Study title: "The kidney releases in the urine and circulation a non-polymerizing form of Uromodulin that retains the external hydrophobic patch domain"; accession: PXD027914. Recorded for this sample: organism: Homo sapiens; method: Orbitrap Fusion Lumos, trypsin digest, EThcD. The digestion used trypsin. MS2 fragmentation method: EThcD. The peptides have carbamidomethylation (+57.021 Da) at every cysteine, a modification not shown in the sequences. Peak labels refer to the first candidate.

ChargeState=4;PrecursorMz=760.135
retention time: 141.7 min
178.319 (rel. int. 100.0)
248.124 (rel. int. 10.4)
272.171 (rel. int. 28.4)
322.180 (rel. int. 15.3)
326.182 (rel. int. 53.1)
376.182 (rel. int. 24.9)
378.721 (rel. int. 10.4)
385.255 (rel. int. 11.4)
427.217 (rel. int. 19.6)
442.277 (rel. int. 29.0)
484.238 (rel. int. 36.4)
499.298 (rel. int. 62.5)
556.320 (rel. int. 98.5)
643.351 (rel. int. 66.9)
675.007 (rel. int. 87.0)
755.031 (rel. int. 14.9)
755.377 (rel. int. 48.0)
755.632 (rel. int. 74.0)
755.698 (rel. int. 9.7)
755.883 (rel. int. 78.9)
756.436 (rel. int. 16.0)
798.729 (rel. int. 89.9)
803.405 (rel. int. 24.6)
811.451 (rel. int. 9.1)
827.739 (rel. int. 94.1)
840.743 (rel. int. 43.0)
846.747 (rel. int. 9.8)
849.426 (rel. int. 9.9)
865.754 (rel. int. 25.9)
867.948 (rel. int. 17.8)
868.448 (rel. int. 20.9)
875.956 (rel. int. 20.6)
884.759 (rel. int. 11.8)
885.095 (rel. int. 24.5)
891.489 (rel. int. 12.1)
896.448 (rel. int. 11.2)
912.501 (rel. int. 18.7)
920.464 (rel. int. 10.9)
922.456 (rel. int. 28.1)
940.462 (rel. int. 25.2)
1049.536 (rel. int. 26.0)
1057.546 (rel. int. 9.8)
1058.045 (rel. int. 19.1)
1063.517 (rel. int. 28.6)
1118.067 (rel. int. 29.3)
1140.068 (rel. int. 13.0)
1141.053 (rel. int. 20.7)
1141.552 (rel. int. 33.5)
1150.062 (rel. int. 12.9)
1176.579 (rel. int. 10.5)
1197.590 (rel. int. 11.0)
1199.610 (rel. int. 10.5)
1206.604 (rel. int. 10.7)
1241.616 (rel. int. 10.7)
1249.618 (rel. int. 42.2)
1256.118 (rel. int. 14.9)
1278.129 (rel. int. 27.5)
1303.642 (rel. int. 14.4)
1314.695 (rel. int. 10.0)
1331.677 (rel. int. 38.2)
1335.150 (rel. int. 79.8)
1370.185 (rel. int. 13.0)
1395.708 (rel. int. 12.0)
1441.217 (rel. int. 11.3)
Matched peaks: 272.17 = y2+ +PR, 385.26 = y3+ +L, 442.28 = y4+ +G, 499.30 = y5+ +G, 556.32 = y6+ +G, 643.35 = y7+ +S, 322.18 = y7++, 756.44 = y8+ +L, 378.72 = y8++, 1314.70 = y14+, 875.96 = y18++, 811.45 = z9+, 912.50 = z10+ +T, 1199.61 = z13+ +SAE, 867.95 = z18++, 1049.54 = z21++ +IYS, 1118.07 = z22++ +H, 1331.68 = z25++ +LWQ, 1395.71 = z26++ +Q, 1141.05 = b20++, 1197.59 = b21++ +L, 798.73 = b21+++, 827.74 = b22+++ +S, 846.75 = b23+++ +G, 865.75 = b24+++ +G, 884.76 = b25+++ +G, 922.46 = b26+++ +L, 248.12 = c2+ +ET, 376.18 = c3+ +Q, 803.41 = c6+ +LWQ, 940.46 = c7+ +H, 1303.64 = c10+ +IYS, 1063.52 = c18++, 1249.62 = c22++, 1278.13 = c23++ +G, 1335.15 = c25++ +GG, 755.38 = p-H2O++++, 755.63 = p-NH3++++, 755.88 = p-NH3++++ isotope, 868.45 = z18++ isotope, 885.10 = b25+++ isotope, 1141.55 = b20++ isotope
Top candidate: ETQLWQHIYSEIGHVSAETALSGGGLPR picked at isotope +1 - good, 90%
Formula: C134H206N38O43 | Calculated monoisotopic mass: 3035.5101 Da | Order not shown by the fragments: E1-T2, L4-Q6, I8-S10, E11-H14, S16-E18, P27-R28